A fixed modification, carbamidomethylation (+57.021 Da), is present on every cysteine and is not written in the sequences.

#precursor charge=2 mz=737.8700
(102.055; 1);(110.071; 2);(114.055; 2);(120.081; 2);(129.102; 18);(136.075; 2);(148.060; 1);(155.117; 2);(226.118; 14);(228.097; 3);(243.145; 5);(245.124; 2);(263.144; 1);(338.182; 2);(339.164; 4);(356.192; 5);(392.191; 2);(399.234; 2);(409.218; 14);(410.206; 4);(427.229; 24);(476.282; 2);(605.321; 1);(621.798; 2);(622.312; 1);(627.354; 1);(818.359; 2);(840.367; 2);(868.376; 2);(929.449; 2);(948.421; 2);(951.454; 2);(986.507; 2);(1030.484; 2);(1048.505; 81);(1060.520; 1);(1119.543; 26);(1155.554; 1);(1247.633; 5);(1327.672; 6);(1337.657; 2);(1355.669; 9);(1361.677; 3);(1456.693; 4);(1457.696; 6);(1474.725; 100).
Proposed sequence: [+42.0106]-ANKAPSQMERSIT [0.99]
Molecular formula: C60H103N19O22S
Theoretical neutral mass: 1473.7246 Da
Precursor error: +0.6 ppm
Share of listed intensity explained: 81%
Cleavages seen: 10 of 12
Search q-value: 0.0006
Organism: Mus musculus
Order taken from the database: S6-M8
Peak identities: 102.055 y_1-H2O; 114.055 b_1; 228.097 b_2; 243.145 internal NK; 338.182 b_3-H2O; 339.164 b_3-NH3; 356.192 b_3; 399.234 a_4; 409.218 b_4-H2O; 410.206 b_4-NH3; 427.229 b_4; 476.282 y_4; 605.321 y_5; 621.798 b_11²⁺; 951.454 y_8; 1048.505 y_9; 1119.543 y_10; 1155.554 b_10; 1247.633 y_11; 1327.672 a_12; 1337.657 b_12-H2O; 1355.669 b_12; 1361.677 y_12; 1474.725 precursor

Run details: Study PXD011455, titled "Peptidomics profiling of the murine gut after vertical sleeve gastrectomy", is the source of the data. Species sampled: Mus musculus. Recorded for this sample: extract: 80% acetonitrile supernatant, HLB solid phase extraction, reduced and alkylated peptides. The analysis was done without digesting the sample with a protease. Acquisition instrument: Q Exactive.